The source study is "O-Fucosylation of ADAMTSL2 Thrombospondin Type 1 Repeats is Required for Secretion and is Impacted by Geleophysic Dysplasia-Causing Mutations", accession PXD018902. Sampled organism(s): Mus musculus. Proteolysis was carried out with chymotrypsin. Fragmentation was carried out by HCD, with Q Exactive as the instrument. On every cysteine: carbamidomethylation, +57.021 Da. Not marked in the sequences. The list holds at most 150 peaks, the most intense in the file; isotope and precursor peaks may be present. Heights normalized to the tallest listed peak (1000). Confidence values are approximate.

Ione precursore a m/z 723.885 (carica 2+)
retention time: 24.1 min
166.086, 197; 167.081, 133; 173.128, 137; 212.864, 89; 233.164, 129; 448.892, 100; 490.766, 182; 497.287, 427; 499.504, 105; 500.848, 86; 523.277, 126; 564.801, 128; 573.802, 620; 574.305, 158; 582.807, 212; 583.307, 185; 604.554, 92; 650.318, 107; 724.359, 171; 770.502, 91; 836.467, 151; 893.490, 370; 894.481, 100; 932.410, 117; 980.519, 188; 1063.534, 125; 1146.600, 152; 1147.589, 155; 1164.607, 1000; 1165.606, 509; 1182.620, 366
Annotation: [(166.086, "y1 +F"), (497.287, "b4"), (836.467, "b7 +PIE"), (893.490, "b8 +G"), (980.519, "b9 +S"), (490.766, "b9^2+"), (1182.620, "b11 +TT"), (1164.607, "b11-H2O"), (582.807, "b11-H2O^2+"), (233.164, "a2"), (583.307, "b11-H2O^2+ iso1"), (1165.606, "b11-H2O iso1")]
Match: FLVHPIEGSTTVF
P(correct): 0.99
Formula: C69H103N15O19; Theoretical neutral mass: 1445.7555 Da; Share of listed intensity explained: 58%; Neutral mass: 1445.755 Da; Order not fixed by the main ion series: F1-H4, P5-E7